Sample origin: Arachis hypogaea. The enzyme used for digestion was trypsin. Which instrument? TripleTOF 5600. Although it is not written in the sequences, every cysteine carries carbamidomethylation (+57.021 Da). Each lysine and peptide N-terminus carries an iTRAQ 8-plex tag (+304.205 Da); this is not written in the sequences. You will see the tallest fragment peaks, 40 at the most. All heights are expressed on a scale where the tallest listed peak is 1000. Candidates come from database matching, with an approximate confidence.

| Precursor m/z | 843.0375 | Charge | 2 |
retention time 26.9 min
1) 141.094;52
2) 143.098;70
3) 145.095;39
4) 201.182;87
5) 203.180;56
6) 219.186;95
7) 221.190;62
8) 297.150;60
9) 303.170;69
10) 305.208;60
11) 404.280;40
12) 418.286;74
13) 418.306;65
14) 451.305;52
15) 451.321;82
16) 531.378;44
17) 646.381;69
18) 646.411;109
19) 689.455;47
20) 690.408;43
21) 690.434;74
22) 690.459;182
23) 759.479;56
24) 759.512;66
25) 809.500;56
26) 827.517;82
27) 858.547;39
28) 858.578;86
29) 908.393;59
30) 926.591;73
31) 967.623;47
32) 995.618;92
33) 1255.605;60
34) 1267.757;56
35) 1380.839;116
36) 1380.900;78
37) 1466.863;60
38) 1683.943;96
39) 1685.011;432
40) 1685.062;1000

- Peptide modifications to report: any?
  None to report.

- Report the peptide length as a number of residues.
  The peptide is 10 residues long.

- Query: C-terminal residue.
  The residue is lysine (K).

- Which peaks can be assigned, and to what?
  y1 at 451.321; y4 at 690.434; y5 at 827.517; y9 at 1267.757; b2 at 531.378; b3 at 646.411; b4 at 759.479; b5 at 858.547; b6 at 995.618; a6 at 967.623

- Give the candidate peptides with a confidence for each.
  LLDIVHPAAK
Estimated probability: 0.99

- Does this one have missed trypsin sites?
  The peptide contains none.

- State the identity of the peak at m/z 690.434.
  The identity of the m/z 690.434 peak is y4: the last 4 residues (PAAK), charge 1+.

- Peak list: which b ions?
  b2, b3, b4, b5 and b6.